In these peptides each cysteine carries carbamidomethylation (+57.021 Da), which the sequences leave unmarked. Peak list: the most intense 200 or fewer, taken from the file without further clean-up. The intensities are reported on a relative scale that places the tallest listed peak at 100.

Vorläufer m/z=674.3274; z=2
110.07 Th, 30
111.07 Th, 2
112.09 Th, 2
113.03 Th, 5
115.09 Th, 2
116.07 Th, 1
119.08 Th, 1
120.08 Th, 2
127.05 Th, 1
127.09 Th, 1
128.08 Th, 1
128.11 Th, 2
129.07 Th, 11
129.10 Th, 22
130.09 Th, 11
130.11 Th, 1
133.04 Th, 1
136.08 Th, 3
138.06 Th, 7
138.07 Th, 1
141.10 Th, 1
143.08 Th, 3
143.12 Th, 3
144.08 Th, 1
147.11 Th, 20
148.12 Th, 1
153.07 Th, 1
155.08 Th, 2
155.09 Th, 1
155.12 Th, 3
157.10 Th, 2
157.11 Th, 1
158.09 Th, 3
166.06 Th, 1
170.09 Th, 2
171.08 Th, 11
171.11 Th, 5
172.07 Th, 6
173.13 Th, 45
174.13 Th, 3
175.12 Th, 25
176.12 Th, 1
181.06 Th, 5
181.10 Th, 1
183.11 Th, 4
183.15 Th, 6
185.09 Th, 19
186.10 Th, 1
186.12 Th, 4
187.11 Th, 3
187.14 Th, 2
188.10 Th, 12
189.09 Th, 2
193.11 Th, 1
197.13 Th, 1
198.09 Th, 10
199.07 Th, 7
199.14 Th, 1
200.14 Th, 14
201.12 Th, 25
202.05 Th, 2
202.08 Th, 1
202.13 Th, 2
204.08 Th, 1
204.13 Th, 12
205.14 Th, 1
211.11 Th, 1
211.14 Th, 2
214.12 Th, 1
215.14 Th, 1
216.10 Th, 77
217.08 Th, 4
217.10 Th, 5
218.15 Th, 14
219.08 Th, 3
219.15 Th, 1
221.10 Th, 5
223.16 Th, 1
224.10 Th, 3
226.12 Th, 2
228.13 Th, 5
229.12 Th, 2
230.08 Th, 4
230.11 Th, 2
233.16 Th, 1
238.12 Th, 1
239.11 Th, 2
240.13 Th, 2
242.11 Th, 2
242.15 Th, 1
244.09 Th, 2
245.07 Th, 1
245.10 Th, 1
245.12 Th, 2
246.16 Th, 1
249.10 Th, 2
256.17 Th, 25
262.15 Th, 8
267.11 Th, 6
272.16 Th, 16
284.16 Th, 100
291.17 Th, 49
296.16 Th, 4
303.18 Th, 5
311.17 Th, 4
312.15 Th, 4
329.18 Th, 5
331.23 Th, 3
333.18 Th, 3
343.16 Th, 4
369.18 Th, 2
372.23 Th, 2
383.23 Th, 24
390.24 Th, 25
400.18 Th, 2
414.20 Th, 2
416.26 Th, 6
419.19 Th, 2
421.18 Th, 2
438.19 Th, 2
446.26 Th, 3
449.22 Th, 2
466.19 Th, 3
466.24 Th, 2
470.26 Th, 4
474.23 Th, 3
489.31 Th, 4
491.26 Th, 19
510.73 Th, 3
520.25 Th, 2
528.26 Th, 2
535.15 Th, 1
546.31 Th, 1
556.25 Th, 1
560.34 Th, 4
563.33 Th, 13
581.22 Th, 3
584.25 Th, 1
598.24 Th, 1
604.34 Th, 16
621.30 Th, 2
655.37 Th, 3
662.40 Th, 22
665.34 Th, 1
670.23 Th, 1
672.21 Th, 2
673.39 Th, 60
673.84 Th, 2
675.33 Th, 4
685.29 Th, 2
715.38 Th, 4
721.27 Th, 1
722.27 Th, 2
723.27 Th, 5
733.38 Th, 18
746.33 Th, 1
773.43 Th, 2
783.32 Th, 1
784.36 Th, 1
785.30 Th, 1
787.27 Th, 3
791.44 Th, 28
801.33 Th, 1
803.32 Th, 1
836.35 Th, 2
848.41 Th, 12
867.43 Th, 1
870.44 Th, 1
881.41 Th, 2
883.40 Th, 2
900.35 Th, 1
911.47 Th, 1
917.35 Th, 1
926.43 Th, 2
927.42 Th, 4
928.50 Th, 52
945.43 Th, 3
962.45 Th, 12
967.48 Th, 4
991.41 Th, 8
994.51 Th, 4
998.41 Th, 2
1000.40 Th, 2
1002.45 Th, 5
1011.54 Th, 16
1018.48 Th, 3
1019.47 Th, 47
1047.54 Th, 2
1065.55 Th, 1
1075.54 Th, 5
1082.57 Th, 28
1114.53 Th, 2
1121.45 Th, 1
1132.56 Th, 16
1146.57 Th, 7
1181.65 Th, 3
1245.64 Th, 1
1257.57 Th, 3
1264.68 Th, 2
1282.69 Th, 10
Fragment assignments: 175.12 [y1] | 262.15 [y2] | 491.26 [y4] | 604.34 [y5] | 733.38 [y6] | 848.41 [y7] | 962.45 [y8] | 1019.47 [y9] | 1132.56 [y10] | 216.10 [b2] | 329.18 [b3] | 157.11 [y1-H2O] | 158.09 [y1-NH3] | 245.12 [y2-NH3] | 474.23 [y4-NH3] | 715.38 [y6-H2O] | 945.43 [y8-NH3] | 1002.45 [y9-NH3] | 198.09 [b2-H2O] | 199.07 [b2-NH3] | 311.17 [b3-H2O] | 369.18 [b4-NH3] | 598.24 [b6-NH3] | 188.10 [a2] | 400.18 [int LGND] | 112.09 [imm R-NH3] | 176.12 [y1 13C] | 217.10 [b2 13C]
Interpretation: TNLGNDELTQSR
P(correct): 0.99
Next best: none
PTMs: none
Elemental formula: C53H90N18O23
Intensity explained: 24%
Bonds covered: 9 of 11
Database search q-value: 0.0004

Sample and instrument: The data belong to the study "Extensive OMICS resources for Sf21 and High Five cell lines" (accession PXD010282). The study covers Spodoptera frugiperda and Trichoplusia ni. Conditions of this sample: strain: Sf21; material: cells; extract: tryptic peptides, high pH reversed-phase prefractionated; method: MaxQuant Andromeda peak list, HCD FTMS. Enzyme: trypsin. Peaks come from MaxQuant's processed lists, in which most multiply charged fragments are given as 1+.